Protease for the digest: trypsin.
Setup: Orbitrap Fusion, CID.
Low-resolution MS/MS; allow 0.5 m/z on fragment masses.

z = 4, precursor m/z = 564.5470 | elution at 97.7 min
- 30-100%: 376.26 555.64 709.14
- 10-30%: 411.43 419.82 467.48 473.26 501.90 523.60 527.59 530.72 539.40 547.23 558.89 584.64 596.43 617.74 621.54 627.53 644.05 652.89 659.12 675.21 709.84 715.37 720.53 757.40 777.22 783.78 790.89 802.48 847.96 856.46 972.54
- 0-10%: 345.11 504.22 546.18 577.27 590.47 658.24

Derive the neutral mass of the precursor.
The calculation (m/z − 1.00728) × 4 returns 2254.159 Da.

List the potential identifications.
ITFRPDSADGMLLYNGQK[+229.1629] (confidence 99%)

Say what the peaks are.
y(1) at 376.26, y(5)^2 at 419.82, y(2) at 504.22, b(10)^2 at 530.72, b(11)^2 at 596.43, b(12)^2 at 652.89, b(13)^2 at 709.14, b(14)^2 at 790.89, b(15)^2 at 847.96

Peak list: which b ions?
b10, b11, b12, b13, b14 and b15.